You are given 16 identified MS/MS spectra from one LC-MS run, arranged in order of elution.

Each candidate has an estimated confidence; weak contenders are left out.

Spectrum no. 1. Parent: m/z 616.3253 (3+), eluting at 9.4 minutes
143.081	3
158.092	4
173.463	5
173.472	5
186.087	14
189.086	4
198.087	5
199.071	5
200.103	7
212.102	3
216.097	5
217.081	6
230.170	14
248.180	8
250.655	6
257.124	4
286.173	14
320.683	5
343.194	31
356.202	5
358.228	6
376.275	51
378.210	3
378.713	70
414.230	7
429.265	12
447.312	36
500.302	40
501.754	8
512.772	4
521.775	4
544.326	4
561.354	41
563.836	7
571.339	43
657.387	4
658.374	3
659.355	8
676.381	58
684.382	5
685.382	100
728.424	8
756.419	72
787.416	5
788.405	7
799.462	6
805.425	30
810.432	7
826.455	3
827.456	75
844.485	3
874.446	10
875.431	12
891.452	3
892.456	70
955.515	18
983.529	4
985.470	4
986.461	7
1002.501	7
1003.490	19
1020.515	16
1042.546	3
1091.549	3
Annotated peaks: y1 = 376.28, y2 = 447.31, y3 = 561.35, y4 = 676.38, y5 = 805.43, y6 = 892.46, y7 = 1020.52, y8 = 1091.55, b1 = 358.23, b2 = 429.27, b3 = 500.30, b4 = 571.34, b5 = 685.38, b6 = 756.42, b7 = 827.46, b8 = 955.52, b9 = 1042.55, y3-NH3 = 544.33, y4-H2O = 658.37, y4-NH3 = 659.36, y5-H2O = 787.42, y5-NH3 = 788.41, y6-H2O = 874.45, y6-NH3 = 875.43, y7-H2O = 1002.50, y7-NH3 = 1003.49, y7-H2O²⁺ = 501.75, b7-NH3 = 810.43, a5 = 657.39, a6 = 728.42, a7 = 799.46, int(AA) = 143.08, int(AN-CO) = 158.09, int(AN) = 186.09, int(SE-CO) = 189.09, int(QS-H2O) = 198.09, int(SE-H2O) = 199.07, int(AQ) = 200.10, int(QS) = 216.10, int(SE) = 217.08, int(AAN) = 257.12, whole tag = 230.17
Hits:
* [+229.1629]-QAAANAAQSEDNAK[+229.1629] [confident]
Intensity explained: 80%
Source protein: Probable aspartate--tRNA ligase, cytoplasmic (CTHT_0014660, G0S1S7)
Precursor neutral mass: 1845.954 Da

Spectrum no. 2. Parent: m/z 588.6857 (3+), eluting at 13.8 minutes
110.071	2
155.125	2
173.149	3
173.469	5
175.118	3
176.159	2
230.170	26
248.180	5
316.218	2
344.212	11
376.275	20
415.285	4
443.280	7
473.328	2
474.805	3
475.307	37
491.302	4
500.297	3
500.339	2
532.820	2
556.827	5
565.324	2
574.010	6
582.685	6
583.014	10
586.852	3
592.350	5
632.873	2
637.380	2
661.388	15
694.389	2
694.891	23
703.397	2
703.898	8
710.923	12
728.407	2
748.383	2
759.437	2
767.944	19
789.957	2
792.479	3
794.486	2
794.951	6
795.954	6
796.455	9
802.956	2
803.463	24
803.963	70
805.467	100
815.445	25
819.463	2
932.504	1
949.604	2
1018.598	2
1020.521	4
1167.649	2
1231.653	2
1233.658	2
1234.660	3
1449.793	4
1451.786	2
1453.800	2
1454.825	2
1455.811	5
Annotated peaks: y1 = 376.28, y2 = 491.30, y3 = 592.35, y4 = 949.60, y4²⁺ = 475.31, y5²⁺ = 532.82, y7²⁺ = 632.87, y8²⁺ = 661.39, y9²⁺ = 710.92, b1 = 344.21, b2 = 443.28, b3 = 500.30, b6 = 815.45, b7²⁺ = 586.85, b8²⁺ = 637.38, b9²⁺ = 694.89, a1 = 316.22, a2 = 415.29, prec-H2O³⁺ = 582.69, prec-NH3³⁺ = 583.01, whole tag = 230.17
Hits:
* [+229.1629]-NVGSLDK[+229.1629]TDK[+229.1629] [confident]
Intensity explained: 39%
Source protein: Iron-sulfur cluster assembly protein (CTHT_0047420, G0S9W5)
Precursor neutral mass: 1763.035 Da

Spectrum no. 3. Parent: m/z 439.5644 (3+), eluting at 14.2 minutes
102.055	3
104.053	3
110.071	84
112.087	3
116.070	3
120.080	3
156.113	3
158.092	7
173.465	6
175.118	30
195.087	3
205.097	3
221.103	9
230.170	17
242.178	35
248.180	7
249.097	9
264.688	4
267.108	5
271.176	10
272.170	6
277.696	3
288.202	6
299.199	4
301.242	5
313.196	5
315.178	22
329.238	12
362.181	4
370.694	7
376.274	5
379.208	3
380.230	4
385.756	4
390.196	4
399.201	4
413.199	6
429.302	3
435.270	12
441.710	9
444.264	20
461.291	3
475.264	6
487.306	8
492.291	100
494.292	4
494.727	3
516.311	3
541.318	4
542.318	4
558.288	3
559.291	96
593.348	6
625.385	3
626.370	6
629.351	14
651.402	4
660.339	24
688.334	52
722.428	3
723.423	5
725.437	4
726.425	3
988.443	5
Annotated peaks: y1 = 175.12, y2 = 288.20, y3 = 435.27, y4 = 492.29, y5 = 629.35, y5²⁺ = 315.18, y8 = 988.44, y8²⁺ = 494.73, b1 = 329.24, b2 = 444.26, b3 = 559.29, b4 = 688.33, b5²⁺ = 413.20, b6²⁺ = 441.71, y1-NH3 = 158.09, y2-NH3 = 271.18, y4-NH3 = 475.26, y6-H2O²⁺ = 370.69, a1 = 301.24, a4 = 660.34, int(HG) = 195.09, int(GF) = 205.10, int(EH-H2O) = 249.10, int(EH) = 267.11, imm. E = 102.06, imm. H = 110.07, imm. R-NH3 = 112.09, imm. F = 120.08, whole tag = 230.17
Hits:
* [+229.1629]-VDDEHGFIR [confident]
Intensity explained: 76%
Source protein: DNA mismatch repair protein msh2-like protein (CTHT_0016610, G0S2B1)
Precursor neutral mass: 1315.671 Da

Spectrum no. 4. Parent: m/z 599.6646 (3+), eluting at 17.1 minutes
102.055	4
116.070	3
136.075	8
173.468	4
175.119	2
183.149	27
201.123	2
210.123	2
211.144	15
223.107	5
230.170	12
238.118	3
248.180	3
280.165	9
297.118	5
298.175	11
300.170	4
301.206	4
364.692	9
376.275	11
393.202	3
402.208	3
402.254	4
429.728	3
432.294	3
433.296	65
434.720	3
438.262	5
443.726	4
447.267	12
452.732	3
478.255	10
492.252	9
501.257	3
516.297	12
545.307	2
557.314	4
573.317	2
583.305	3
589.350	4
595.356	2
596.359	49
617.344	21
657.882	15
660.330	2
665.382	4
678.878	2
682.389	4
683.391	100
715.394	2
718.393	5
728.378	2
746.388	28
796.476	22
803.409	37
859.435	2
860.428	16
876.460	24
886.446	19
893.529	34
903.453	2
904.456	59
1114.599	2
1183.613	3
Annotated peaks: y1 = 376.28, y2 = 433.30, y3 = 596.36, y4 = 683.39, y5 = 796.48, y6 = 893.53, y6²⁺ = 447.27, b1 = 301.21, b2 = 402.25, b3 = 516.30, b4 = 617.34, b5 = 746.39, b6 = 803.41, b7 = 904.46, b9 = 1114.60, y4-H2O = 665.38, y6-H2O²⁺ = 438.26, b5-H2O = 728.38, b7-H2O = 886.45, b10-H2O = 1183.61, a4 = 589.35, a5 = 718.39, a7 = 876.46, int(PL-CO) = 183.15, int(LS) = 201.12, int(PL) = 211.14, int(PLS-H2O) = 280.17, int(PLS) = 298.18, imm. E = 102.06, imm. Y = 136.08, whole tag = 230.17
Hits:
* [+229.1629]-ATNTEGTPLSYGK[+229.1629] [confident]
Intensity explained: 81%
Source protein: Phosphoacetylglucosamine mutase (CTHT_0052760, G0SDR9)
Precursor neutral mass: 1795.972 Da

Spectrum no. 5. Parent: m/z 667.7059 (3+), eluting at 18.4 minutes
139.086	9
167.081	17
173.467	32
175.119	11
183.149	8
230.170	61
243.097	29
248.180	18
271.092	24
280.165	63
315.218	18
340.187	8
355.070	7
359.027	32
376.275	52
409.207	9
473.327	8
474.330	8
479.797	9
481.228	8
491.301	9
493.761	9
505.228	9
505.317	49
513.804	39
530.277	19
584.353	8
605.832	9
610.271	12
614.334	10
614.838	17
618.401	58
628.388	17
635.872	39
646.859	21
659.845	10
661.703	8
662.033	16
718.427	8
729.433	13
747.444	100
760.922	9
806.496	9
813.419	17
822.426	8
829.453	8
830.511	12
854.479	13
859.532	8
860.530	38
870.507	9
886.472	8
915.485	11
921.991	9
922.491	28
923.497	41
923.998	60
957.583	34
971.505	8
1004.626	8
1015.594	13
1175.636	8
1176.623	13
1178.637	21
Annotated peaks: y1 = 376.28, y2 = 491.30, y4 = 718.43, y7 = 1015.59, y10²⁺ = 760.92, y11²⁺ = 829.45, b5²⁺ = 493.76, b11²⁺ = 813.42, prec-H2O³⁺ = 661.70, prec-NH3³⁺ = 662.03, whole tag = 230.17
Hits:
* [+229.1629]-NHYWRPSINIDK[+229.1629] [probable]
Intensity explained: 16%
Source protein: Large ribosomal subunit protein uL15 (CTHT_0067510, G0SGT6)
Precursor neutral mass: 2000.096 Da

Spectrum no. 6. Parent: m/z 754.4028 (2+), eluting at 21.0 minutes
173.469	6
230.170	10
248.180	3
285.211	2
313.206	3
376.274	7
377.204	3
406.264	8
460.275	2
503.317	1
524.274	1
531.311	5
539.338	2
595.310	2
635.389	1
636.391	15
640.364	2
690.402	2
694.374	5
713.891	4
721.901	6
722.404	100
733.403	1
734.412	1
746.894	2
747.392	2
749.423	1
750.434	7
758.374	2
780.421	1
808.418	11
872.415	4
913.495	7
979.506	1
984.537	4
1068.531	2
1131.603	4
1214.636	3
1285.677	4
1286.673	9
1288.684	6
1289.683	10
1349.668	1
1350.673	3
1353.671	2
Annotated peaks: y1 = 376.27, y2 = 539.34, y3 = 636.39, y4 = 750.43, y5 = 913.50, y6 = 984.54, y7 = 1131.60, b1 = 377.20, b2 = 524.27, b3 = 595.31, b4 = 758.37, b5 = 872.42, y4-NH3 = 733.40, b2-CH4SO = 460.28, b3-CH4SO = 531.31, b4-CH4SO = 694.37, b5-CH4SO = 808.42, b7-CH4SO = 1068.53, prec-CH4SO²⁺ = 722.40, whole tag = 230.17
Hits:
* [+229.1629]-M[+15.9949]FAYNPYK[+229.1629] [confident]
Intensity explained: 70%
Source protein: threonine--tRNA ligase (CTHT_0048800, G0SB41)
Precursor neutral mass: 1506.791 Da

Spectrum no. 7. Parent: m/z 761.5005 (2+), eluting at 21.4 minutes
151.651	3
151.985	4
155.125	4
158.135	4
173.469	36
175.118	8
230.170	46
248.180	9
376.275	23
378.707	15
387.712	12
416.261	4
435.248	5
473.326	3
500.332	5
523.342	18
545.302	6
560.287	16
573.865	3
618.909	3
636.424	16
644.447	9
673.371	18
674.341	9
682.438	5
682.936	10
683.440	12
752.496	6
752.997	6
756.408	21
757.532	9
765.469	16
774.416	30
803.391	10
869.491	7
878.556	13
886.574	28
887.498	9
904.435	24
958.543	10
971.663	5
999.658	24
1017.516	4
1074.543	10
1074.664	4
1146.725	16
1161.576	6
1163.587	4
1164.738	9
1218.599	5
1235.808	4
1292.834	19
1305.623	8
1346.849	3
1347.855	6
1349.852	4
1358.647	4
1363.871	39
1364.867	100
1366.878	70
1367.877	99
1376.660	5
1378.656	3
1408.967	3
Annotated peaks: y1 = 376.28, y2 = 523.34, y3 = 636.42, y4 = 765.47, y5 = 878.56, y6 = 1235.81, b2 = 644.45, b3 = 757.53, b4 = 886.57, b5 = 999.66, b5²⁺ = 500.33, b6 = 1146.73, b6²⁺ = 573.87, a5 = 971.66, prec-H2O²⁺ = 752.50, whole tag = 230.17, prec-H2O²⁺ isotope = 753.00
Hits:
* [+229.1629]-GK[+229.1629]IEIFK[+229.1629] [confident]
Intensity explained: 26%
Source protein: Phosphatidylglycerol/phosphatidylinositol transfer protein (CTHT_0030370, G0S3R7)
Precursor neutral mass: 1520.986 Da

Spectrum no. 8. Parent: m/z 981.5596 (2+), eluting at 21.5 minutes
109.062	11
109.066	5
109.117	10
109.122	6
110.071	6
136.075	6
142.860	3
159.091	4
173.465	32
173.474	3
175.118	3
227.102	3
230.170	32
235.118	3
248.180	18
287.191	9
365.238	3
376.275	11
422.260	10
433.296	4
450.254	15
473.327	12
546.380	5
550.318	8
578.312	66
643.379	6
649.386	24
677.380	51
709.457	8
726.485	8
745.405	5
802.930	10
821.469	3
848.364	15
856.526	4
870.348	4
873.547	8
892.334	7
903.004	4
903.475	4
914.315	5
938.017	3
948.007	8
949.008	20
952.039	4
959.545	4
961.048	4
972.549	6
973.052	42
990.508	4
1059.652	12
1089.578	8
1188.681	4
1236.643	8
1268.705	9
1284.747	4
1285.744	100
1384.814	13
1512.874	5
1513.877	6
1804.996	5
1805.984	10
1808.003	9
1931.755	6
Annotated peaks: y1 = 376.28, y2 = 473.33, y4 = 726.49, y5 = 873.55, y7 = 1059.65, y8 = 1188.68, y9 = 1285.74, y9²⁺ = 643.38, y10 = 1384.81, y11 = 1512.87, b1 = 287.19, b2 = 450.25, b3 = 578.31, b4 = 677.38, b6 = 903.48, b7 = 990.51, b8 = 1089.58, b9 = 1236.64, b11²⁺ = 745.41, y4-NH3 = 709.46, y5-NH3 = 856.53, a2 = 422.26, a3 = 550.32, a4 = 649.39, prec-H2O²⁺ = 972.55, prec-NH3²⁺ = 973.05, int(PE) = 227.10, imm. Y = 136.08, whole tag = 230.17, y11 isotope = 1513.88
Hits:
* [+229.1629]-GYQVPESVFPRPK[+229.1629] [confident]
Intensity explained: 66%
Source protein: Probable alpha/beta-glucosidase agdC (CTHT_0050770, G0SD45)
Precursor neutral mass: 1961.105 Da

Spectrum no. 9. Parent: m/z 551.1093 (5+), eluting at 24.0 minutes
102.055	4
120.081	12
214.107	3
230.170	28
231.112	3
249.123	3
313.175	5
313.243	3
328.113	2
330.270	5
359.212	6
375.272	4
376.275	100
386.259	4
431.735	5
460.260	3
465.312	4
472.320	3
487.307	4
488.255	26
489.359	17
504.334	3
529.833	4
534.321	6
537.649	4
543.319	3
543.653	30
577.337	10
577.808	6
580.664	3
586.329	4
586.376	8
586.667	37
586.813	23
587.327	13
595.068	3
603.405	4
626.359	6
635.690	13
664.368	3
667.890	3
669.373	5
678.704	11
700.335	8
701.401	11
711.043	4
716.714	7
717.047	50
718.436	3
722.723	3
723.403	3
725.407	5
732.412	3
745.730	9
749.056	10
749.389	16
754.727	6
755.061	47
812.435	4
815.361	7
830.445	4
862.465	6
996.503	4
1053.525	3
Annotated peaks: y1 = 376.28, y2 = 489.36, y3 = 603.41, b1 = 359.21, b2 = 488.26, b4 = 700.34, b5 = 815.36, b6²⁺ = 586.81, b8³⁺ = 543.65, b9³⁺ = 586.67, b10³⁺ = 635.69, b11³⁺ = 678.70, b12³⁺ = 717.05, b13³⁺ = 755.06, y3-NH3 = 586.38, y4-NH3 = 701.40, y5-NH3 = 830.45, y8-NH3²⁺ = 732.41, b6-H2O²⁺ = 577.81, a2 = 460.26, int(PDD) = 328.11, int(K[+229.1629]E) = 487.31, imm. E = 102.06, imm. F = 120.08, whole tag = 230.17
Hits:
* [+229.1629]-EEPDDK[+229.1629]VK[+229.1629]EFEDNLK[+229.1629] [confident]
Intensity explained: 71%
Source protein: Dienelactone hydrolase domain-containing protein (CTHT_0013300, G0S1E4)
Precursor neutral mass: 2750.510 Da

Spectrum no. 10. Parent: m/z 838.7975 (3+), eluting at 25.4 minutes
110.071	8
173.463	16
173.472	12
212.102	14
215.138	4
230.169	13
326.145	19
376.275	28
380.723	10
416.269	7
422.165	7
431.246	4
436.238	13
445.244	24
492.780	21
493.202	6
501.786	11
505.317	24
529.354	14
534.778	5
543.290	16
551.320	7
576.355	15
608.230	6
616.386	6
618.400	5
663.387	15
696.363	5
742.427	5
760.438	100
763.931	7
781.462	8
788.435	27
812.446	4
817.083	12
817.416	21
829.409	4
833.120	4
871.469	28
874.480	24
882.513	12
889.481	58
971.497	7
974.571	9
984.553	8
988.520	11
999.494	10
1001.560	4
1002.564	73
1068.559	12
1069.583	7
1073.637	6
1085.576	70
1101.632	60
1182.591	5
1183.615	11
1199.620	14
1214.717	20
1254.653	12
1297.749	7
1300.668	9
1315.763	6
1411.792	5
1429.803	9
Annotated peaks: y1 = 376.28, y2 = 505.32, y3 = 576.36, y4 = 663.39, y5 = 760.44, y5²⁺ = 380.72, y6 = 874.48, y7 = 988.52, y8 = 1085.58, y8²⁺ = 543.29, y9 = 1199.62, y10 = 1300.67, b2 = 416.27, b3 = 529.35, b4 = 616.39, b6 = 788.44, b7 = 889.48, b8 = 1002.56, b9 = 1101.63, b10 = 1214.72, b11 = 1315.76, b12 = 1429.80, y5-H2O = 742.43, y7-NH3 = 971.50, y8-NH3 = 1068.56, y8-NH3²⁺ = 534.78, y9-NH3 = 1182.59, b7-H2O = 871.47, b8-H2O = 984.55, b11-H2O = 1297.75, b12-H2O = 1411.79, a8 = 974.57, a9 = 1073.64, prec-NH3³⁺ = 833.12, int(NP) = 212.10, int(TL) = 215.14, int(NPN) = 326.15, whole tag = 230.17
Hits:
* [+229.1629]-SVLSGDTLVLTNPNNPSAEK[+229.1629] [confident]
Intensity explained: 75%
Source protein: Probable endonuclease LCL3 (CTHT_0013430, G0S1F7)
Precursor neutral mass: 2513.371 Da

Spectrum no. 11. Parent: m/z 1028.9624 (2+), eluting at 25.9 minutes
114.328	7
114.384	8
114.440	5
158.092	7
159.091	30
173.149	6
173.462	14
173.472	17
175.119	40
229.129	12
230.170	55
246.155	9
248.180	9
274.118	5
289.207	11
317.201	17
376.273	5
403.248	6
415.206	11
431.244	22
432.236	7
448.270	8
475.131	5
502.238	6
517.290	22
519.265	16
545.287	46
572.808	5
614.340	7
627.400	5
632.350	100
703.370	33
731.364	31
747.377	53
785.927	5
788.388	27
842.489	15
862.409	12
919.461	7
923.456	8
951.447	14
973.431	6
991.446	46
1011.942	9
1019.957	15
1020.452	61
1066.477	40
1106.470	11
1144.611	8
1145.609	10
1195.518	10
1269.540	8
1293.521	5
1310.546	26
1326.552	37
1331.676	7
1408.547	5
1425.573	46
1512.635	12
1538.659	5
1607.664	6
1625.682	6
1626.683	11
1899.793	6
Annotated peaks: y1 = 175.12, y2 = 246.16, y3 = 432.24, y4 = 519.27, y5 = 632.35, y6 = 747.38, y7 = 862.41, y8 = 991.45, y9 = 1106.47, y10 = 1269.54, y11 = 1326.55, y12 = 1512.64, y13 = 1626.68, b1 = 317.20, b2 = 431.24, b3 = 545.29, b4 = 731.36, b5 = 788.39, b6 = 951.45, b7 = 1066.48, b8 = 1195.52, b9 = 1310.55, b10 = 1425.57, b11 = 1538.66, b12 = 1625.68, y1-NH3 = 158.09, y2-NH3 = 229.13, y3-NH3 = 415.21, y4-NH3 = 502.24, y5-H2O = 614.34, y8-H2O = 973.43, b9-NH3 = 1293.52, b10-NH3 = 1408.55, b12-H2O = 1607.66, a1 = 289.21, a2 = 403.25, a3 = 517.29, a4 = 703.37, a6 = 923.46, prec-H2O²⁺ = 1019.96, prec-NH3²⁺ = 1020.45, int(SW) = 274.12, int(DEDD) = 475.13, imm. W = 159.09, whole tag = 230.17
Hits:
* [+229.1629]-SNNWGYDEDDISWAR [confident]
Intensity explained: 86%
Source protein: Nucleoporin POM152 (POM152, G0SB44)
Precursor neutral mass: 2055.910 Da

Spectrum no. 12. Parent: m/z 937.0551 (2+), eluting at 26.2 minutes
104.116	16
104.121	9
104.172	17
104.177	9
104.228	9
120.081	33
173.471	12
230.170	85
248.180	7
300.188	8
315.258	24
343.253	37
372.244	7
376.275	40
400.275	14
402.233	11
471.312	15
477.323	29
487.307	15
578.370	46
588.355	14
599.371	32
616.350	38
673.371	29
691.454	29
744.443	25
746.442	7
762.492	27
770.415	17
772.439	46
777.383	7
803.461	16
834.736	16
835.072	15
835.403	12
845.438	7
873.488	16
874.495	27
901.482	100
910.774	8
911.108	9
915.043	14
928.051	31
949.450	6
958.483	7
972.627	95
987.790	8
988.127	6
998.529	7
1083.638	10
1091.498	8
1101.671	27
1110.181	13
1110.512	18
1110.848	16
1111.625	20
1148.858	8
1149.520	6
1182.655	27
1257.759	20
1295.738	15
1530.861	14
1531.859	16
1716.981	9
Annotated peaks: y1 = 376.28, y2 = 477.32, y3 = 578.37, y4 = 691.45, y5 = 762.49, y7 = 972.63, y8 = 1101.67, y10 = 1257.76, y13 = 1530.86, b1 = 343.25, b2 = 400.28, b3 = 487.31, b4 = 616.35, b5 = 673.37, b6 = 772.44, b7 = 901.48, b8 = 998.53, b9 = 1111.63, b10 = 1182.66, b11 = 1295.74, a1 = 315.26, a4 = 588.36, a6 = 744.44, a7 = 873.49, prec-H2O²⁺ = 928.05, whole tag = 230.17, y13 isotope = 1531.86
Hits:
* [+229.1629]-IGSEGVEPLALTTK[+229.1629] [confident]
Intensity explained: 66%
Source protein: Aminopeptidase (CTHT_0020550, G0S3C8)
Precursor neutral mass: 1872.096 Da

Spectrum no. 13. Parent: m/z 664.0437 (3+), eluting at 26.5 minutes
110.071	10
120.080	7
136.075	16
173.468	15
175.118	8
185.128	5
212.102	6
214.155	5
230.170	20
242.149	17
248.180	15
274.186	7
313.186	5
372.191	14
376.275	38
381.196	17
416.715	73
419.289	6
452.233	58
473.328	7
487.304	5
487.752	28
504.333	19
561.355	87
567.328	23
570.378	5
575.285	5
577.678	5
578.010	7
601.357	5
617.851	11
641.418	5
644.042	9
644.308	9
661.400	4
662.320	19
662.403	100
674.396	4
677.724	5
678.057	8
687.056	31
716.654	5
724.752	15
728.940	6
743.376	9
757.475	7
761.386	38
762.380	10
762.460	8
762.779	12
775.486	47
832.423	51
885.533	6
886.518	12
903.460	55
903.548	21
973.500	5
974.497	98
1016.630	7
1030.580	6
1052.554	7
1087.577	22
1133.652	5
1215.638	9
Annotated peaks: y1 = 376.28, y2 = 504.33, y3 = 561.36, y4 = 662.40, y5 = 775.49, y6 = 903.55, y7 = 1016.63, b3 = 575.29, b4 = 662.32, b5 = 761.39, b6 = 832.42, b7 = 903.46, b8 = 974.50, b9 = 1087.58, b10 = 1215.64, y2-NH3 = 487.30, y5-H2O = 757.48, y6-H2O = 885.53, y6-NH3 = 886.52, b4-H2O = 644.31, b5-H2O = 743.38, int(AL) = 185.13, int(LQ-CO) = 214.16, int(LQ) = 242.15, int(ALQ) = 313.19, whole tag = 230.17
Hits:
* [+229.1629]-SEESVAAALQLTGQK[+229.1629] [confident]
Intensity explained: 59%
Source protein: RNA splicing factor (Pad-1)-like protein (CTHT_0006960, G0RYJ9)
Precursor neutral mass: 1989.109 Da

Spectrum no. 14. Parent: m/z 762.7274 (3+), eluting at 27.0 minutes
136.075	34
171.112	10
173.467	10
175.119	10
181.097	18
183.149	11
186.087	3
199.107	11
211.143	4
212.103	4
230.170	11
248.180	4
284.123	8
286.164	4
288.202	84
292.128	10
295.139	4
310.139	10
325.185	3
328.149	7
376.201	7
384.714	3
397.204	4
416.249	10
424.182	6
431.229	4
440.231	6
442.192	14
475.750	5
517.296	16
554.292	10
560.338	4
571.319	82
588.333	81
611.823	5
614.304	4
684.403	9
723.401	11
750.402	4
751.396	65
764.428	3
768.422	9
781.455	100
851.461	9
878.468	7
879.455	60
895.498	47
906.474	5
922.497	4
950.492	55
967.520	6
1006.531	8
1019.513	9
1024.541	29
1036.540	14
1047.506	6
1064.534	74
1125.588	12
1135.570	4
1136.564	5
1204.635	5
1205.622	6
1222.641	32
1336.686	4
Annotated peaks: y1 = 175.12, y2 = 288.20, y5 = 571.32, y5²⁺ = 286.16, y6 = 684.40, y7 = 781.46, y8 = 895.50, y9 = 1024.54, y10 = 1125.59, y11 = 1222.64, y11²⁺ = 611.82, y12 = 1336.69, b1 = 416.25, b2 = 517.30, b3 = 588.33, b4 = 751.40, b5 = 879.46, b6 = 950.49, b7 = 1064.53, y5-NH3 = 554.29, y7-NH3 = 764.43, y8-NH3 = 878.47, y9-H2O = 1006.53, y11-H2O = 1204.64, y11-NH3 = 1205.62, b7-NH3 = 1047.51, a3 = 560.34, a4 = 723.40, a5 = 851.46, a6 = 922.50, a7 = 1036.54, int(PT-CO) = 171.11, int(PT-H2O) = 181.10, int(PI-CO) = 183.15, int(AN) = 186.09, int(PT) = 199.11, int(PI) = 211.14, int(NP) = 212.10, int(PAD) = 284.12, int(YQ) = 292.13, int(PTE-H2O) = 310.14, int(NPI) = 325.19, int(PTE) = 328.15, int(IPAD) = 397.20, int(NPTE) = 442.19, imm. Y = 136.08, whole tag = 230.17
Hits:
* [+229.1629]-WTAYQANPTENPIPADLR [confident]
Intensity explained: 92%
Source protein: Aminopeptidase (CTHT_0020550, G0S3C8)
Precursor neutral mass: 2285.160 Da

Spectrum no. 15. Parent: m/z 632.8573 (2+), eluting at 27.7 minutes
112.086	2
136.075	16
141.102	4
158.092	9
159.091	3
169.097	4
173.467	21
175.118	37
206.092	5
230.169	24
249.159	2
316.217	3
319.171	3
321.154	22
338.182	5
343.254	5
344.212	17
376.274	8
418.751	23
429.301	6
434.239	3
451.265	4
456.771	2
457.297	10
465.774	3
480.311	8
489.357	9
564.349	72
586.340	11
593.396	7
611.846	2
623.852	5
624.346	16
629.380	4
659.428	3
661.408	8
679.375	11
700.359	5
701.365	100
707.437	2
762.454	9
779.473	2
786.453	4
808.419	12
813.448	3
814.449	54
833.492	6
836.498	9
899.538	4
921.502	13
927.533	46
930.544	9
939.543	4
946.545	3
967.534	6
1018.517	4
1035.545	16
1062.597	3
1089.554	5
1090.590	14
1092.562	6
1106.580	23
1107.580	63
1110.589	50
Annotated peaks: y1 = 175.12, y2 = 338.18, y3 = 451.27, y4 = 564.35, y5 = 679.38, y6 = 808.42, y7 = 921.50, b1 = 344.21, b2 = 457.30, b3 = 586.34, b4 = 701.37, b5 = 814.45, b6 = 927.53, b7 = 1090.59, y1-NH3 = 158.09, y2-NH3 = 321.15, y3-NH3 = 434.24, a1 = 316.22, a2 = 429.30, a5 = 786.45, a6 = 899.54, a7 = 1062.60, prec-H2O²⁺ = 623.85, prec-NH3²⁺ = 624.35, imm. R-NH3 = 112.09, imm. Y = 136.08, whole tag = 230.17
Hits:
* [+229.1629]-NIEDLLYR [confident]
Intensity explained: 60%
Source protein: Protein transport protein SEC22 (CTHT_0028250, G0S7I4)
Precursor neutral mass: 1263.700 Da

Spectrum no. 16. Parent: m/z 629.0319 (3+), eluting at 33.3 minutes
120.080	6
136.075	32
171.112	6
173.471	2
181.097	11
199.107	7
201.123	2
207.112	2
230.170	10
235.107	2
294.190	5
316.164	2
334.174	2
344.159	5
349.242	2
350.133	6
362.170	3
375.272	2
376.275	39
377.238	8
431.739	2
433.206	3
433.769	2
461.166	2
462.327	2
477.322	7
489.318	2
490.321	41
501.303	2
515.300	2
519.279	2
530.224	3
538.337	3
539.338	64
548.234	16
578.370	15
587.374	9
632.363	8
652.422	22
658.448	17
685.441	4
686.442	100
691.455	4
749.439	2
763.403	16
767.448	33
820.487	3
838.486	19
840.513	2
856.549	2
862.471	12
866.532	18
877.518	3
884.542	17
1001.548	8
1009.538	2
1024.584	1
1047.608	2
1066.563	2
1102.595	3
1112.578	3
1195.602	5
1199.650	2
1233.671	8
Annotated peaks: y1 = 376.28, y2 = 539.34, y3 = 652.42, y4 = 767.45, y5 = 838.49, y6 = 1001.55, y7 = 1102.60, y8 = 1199.65, b1 = 377.24, b2 = 490.32, b3 = 587.37, b4 = 686.44, b6 = 884.54, b7 = 1047.61, b9 = 1233.67, y4-H2O = 749.44, b6-H2O = 866.53, a1 = 349.24, a2 = 462.33, a4 = 658.45, a6 = 856.55, int(PT-CO) = 171.11, int(PT-H2O) = 181.10, int(PT) = 199.11, int(YA-CO) = 207.11, int(YA) = 235.11, int(PTY-H2O) = 344.16, int(YAD) = 350.13, int(PTY) = 362.17, int(PTYA) = 433.21, int(PTYAD) = 548.23, imm. F = 120.08, imm. Y = 136.08, whole tag = 230.17
Hits:
* [+229.1629]-FLPVPTYADLYK[+229.1629] [confident]
Intensity explained: 81%
Source protein: Altered inheritance of mitochondria protein 41 (AIM41, G0S860)
Precursor neutral mass: 1884.074 Da

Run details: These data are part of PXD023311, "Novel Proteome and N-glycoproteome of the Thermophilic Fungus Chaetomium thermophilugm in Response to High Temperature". The specimen is from Thermochaetoides thermophila. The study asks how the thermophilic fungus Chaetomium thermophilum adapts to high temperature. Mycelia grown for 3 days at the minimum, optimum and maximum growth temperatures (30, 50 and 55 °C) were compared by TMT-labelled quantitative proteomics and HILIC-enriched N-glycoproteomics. Conditions of this sample: strain: CGMCC 3.17990; material: mycelium; medium: CCM medium; time: 3 days growth; temperature: 30, 50 and 55 °C mixed in one TMT set; fraction: 4. Protease for the digest: trypsin. The spectra come from Q Exactive Plus, and fragmentation was by HCD.